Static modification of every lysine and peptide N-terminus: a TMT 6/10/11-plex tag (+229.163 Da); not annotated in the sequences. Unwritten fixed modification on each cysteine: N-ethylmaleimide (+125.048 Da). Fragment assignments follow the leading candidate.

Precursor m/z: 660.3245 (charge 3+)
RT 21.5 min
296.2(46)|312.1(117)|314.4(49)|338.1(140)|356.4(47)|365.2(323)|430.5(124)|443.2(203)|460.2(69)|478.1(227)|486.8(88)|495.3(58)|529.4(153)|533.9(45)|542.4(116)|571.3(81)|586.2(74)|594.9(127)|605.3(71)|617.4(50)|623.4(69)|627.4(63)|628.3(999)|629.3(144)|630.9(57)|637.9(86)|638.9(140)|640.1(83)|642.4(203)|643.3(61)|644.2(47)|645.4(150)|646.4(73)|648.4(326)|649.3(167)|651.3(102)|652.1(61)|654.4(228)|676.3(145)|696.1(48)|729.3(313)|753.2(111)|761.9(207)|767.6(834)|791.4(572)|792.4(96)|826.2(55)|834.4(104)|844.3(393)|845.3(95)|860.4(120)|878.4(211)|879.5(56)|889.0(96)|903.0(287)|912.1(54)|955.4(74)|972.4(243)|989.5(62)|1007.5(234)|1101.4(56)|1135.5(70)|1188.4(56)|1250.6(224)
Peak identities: 312.1 y2 +HR; 443.2 y3 +M; 571.3 y4 +Q; 729.3 y6 +TG; 365.2 y6^2; 844.3 y7 +D; 972.4 y8 +Q; 486.8 y8^2; 1101.4 y9 +E; 1188.4 y10 +S; 594.9 y10^2; 529.4 b3 +T[Formyl]VA; 791.4 b5 +VY; 878.4 b6 +S; 1007.5 b7 +E; 1135.5 b8 +Q; 1250.6 b9 +D; 834.4 b13^2; 903.0 b14^2 +H; 955.4 y8-NH3; 542.4 y9-H2O^2; 860.4 b6-H2O; 989.5 b7-H2O; 495.3 b7-H2O^2; 628.3 b4 or y5; 676.3 y11^2 or b10^2; 654.4 precursor-H2O^3; 792.4 b5 M+1; 845.3 y7 M+1; 879.5 b6 M+1
Candidate: T[Formyl]VAVYSEQDTGQMHR
Confidence: 0.80

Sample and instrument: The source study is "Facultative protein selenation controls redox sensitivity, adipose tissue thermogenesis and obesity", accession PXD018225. Origin (species): Mus musculus. The proteins underwent trypsin digestion. Which instrument and fragmentation? LTQ Orbitrap Velos and CID. Fragment tolerance: 0.5 m/z.